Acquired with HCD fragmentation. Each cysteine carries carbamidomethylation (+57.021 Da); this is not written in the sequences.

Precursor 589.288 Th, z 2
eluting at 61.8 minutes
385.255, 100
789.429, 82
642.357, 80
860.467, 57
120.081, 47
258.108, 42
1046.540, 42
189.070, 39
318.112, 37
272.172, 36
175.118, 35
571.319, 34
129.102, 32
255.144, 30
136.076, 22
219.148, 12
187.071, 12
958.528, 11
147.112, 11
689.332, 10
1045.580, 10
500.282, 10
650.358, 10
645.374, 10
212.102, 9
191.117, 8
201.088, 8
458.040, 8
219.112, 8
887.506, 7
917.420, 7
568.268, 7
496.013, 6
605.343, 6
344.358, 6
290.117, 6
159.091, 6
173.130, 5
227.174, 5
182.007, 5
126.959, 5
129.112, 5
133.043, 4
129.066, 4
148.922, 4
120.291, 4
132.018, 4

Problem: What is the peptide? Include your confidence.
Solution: {"MGEAFAADIPR": "confident"}

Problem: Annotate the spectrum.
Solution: y1 (175.118), y2 (272.172), y3 (385.255), y4 (500.282), y5 (571.319), y6 (642.357), y7 (789.429), y8 (860.467), y10 (1046.540), b2 (189.070), b3 (318.112), y2-NH3 (255.144), a3 (290.117), internal-GE (187.071), internal-AF-CO (191.117), internal-EA (201.088), internal-AF (219.112), internal-GEA (258.108), imm F (120.081)